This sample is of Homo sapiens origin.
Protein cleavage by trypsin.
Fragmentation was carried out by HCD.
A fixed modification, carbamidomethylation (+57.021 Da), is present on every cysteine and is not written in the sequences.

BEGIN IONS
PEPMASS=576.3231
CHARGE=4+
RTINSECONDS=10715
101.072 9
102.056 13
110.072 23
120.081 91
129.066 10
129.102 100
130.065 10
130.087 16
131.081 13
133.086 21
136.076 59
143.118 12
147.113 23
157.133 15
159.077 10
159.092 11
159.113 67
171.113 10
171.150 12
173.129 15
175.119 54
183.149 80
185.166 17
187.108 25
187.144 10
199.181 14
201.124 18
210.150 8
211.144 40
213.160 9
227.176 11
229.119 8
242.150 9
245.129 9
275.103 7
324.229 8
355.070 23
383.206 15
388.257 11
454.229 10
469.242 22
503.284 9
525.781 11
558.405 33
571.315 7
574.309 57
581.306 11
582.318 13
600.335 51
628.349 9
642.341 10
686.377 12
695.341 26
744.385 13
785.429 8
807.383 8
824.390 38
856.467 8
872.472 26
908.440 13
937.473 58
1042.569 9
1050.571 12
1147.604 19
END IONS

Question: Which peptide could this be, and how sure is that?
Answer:
* SVTLKDLDVALPIIENYKDR | 99%

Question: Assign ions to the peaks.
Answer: 159.113 is a2 | 136.076 is immonium Y | 937.473 is y7 | 574.309 is y9++ | 175.119 is y1 | 824.390 is y6 | 872.472 is b8 | 695.341 is y5 | 187.108 is b2 | 469.242 is y7++ | 1147.604 is y9 | 383.206 is y9+++ | 102.056 is immonium E | 1050.571 is y8 | 581.306 is y4 | 525.781 is y8++ | 1042.569 is b10 | 324.229 is internal LPI

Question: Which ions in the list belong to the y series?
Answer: y1, y4, y5, y6, y7, y8 and y9.

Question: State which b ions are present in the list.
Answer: b2, b8 and b10.

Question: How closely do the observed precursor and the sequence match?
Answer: m/z calculated: 576.3218. Resulting error: +2.3 ppm.